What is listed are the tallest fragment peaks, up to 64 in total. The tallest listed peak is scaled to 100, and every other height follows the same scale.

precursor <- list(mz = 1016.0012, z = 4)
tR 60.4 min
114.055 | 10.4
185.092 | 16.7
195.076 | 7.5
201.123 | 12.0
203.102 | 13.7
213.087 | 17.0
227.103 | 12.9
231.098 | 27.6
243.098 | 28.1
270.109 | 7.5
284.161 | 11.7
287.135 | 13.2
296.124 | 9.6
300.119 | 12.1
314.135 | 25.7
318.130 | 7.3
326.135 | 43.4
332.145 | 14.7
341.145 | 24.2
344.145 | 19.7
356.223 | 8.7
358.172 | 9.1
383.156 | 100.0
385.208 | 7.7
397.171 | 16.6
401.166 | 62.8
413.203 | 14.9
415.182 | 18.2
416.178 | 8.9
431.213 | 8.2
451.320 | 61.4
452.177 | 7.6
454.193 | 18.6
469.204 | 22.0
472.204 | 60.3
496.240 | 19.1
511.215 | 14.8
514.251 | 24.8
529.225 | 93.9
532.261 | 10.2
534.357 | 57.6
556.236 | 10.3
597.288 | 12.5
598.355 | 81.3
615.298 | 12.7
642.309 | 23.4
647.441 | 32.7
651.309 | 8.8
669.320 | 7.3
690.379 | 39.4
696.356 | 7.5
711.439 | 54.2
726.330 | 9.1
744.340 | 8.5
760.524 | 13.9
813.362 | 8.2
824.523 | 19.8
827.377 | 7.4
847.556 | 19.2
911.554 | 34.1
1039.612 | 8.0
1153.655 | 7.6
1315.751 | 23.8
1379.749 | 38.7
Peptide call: (ac)-AETGAGISETVTETTVTETTVTETTEPENQSLIM(ox)K(tmtpro) (fairly high)
PTMs: acetylation on the N-terminus, oxidation on M34 and a TMTpro tag on K35
Theoretical neutral mass: 4059.9742 Da
Intensity explained: 83%
Bonds covered: 15 of 34
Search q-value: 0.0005
Species: Mus musculus
Order not fixed by the main ion series: S8-E26, P27-E28
Labelled peaks:
114.055 | 10.4 b(1)
185.092 | 16.7 internal TT-18
195.076 | 7.5 unassigned
201.123 | 12.0 internal IS
203.102 | 13.7 internal TT
213.087 | 17.0 internal ET-18
227.103 | 12.9 internal EP
231.098 | 27.6 internal ET
243.098 | 28.1 b(2)
270.109 | 7.5 unassigned
284.161 | 11.7 unassigned
287.135 | 13.2 internal TGAG
296.124 | 9.6 unassigned
300.119 | 12.1 internal SET-18
314.135 | 25.7 internal TET-18
318.130 | 7.3 internal SET
326.135 | 43.4 b(3)-18
332.145 | 14.7 internal TET
341.145 | 24.2 internal PEN
344.145 | 19.7 b(3)
356.223 | 8.7 y(3)^2
358.172 | 9.1 unassigned
383.156 | 100.0 b(4)-18
385.208 | 7.7 unassigned
397.171 | 16.6 unassigned
401.166 | 62.8 b(4)
413.203 | 14.9 unassigned
415.182 | 18.2 unassigned
416.178 | 8.9 unassigned
431.213 | 8.2 internal ISET
451.320 | 61.4 y(1)
452.177 | 7.6 unassigned
454.193 | 18.6 b(5)-18
469.204 | 22.0 internal PENQ
472.204 | 60.3 b(5)
496.240 | 19.1 unassigned
511.215 | 14.8 b(6)-18
514.251 | 24.8 unassigned
529.225 | 93.9 b(6)
532.261 | 10.2 unassigned
534.357 | 57.6 y(2)-64
556.236 | 10.3 internal PENQS
597.288 | 12.5 unassigned
598.355 | 81.3 y(2)
615.298 | 12.7 unassigned
642.309 | 23.4 b(7)
647.441 | 32.7 y(3)-64
651.309 | 8.8 unassigned
669.320 | 7.3 internal PENQSL
690.379 | 39.4 y(9)^2
696.356 | 7.5 unassigned
711.439 | 54.2 y(3)
726.330 | 9.1 unassigned
744.340 | 8.5 unassigned
760.524 | 13.9 y(4)-64
813.362 | 8.2 unassigned
824.523 | 19.8 y(4)
827.377 | 7.4 unassigned
847.556 | 19.2 y(5)-64
911.554 | 34.1 y(5)
1039.612 | 8.0 y(6)
1153.655 | 7.6 y(7)
1315.751 | 23.8 y(9)-64
1379.749 | 38.7 y(9)

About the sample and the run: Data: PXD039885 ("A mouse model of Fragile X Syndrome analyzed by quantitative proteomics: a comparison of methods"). organism=Mus musculus. Cryopulverized cerebellum lysed by sonication, DTT/CAA, SP3 cleanup and on-bead Trypsin/LysC digestion; TMTpro labeling and high pH reverse phase fractionation; EASY-nLC 1200, 50 cm EASY-Spray column, Orbitrap Eclipse with MS2, SPS-MS3 or RTS-MS3 acquisition. Sample details: material: cerebellum; tmt mix: wild type and Fmr1 knockout. Cleaved with trypsin. Spectra were acquired by HCD fragmentation; the instrument was Orbitrap Eclipse.